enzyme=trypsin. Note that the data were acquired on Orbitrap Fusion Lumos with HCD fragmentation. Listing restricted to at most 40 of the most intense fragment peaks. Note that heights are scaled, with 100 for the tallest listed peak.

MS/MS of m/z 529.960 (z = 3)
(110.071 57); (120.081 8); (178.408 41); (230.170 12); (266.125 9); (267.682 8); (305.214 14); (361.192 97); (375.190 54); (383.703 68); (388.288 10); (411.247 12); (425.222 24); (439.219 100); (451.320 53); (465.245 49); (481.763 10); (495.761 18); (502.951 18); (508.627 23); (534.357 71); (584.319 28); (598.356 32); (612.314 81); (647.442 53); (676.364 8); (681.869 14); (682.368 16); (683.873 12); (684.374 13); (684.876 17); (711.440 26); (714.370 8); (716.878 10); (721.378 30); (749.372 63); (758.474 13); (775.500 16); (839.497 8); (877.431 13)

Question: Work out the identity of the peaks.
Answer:
- y1, 451.320
- y2, 598.356
- y3, 711.440
- y4, 839.497
- b1, 465.245
- b2, 612.314
- b3, 749.372
- b3²⁺, 375.190
- b4, 877.431
- b4²⁺, 439.219
- b5²⁺, 495.761
- y2-CH4SO, 534.357
- y3-CH4SO, 647.442
- y4-CH4SO, 775.500
- a2, 584.319
- a3, 721.378
- precursor-CH4SO³⁺, 508.627
- int HQ, 266.125
- imm. H, 110.071
- imm. F, 120.081
- cleaved tag, 305.214

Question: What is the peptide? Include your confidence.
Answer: (+304.21)-C(+57.02)FHQLM(+15.99)K(+304.21)
Probability correct: 0.99

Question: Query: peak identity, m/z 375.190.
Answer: Assignment for m/z 375.190: b3²⁺, i.e. the first 3 residues (CFH), charge 2+.

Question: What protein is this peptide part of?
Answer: Thymidylate kinase (DTYMK, P23919), residues 163 to 169.

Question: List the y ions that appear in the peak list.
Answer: y1, y2, y3 and y4.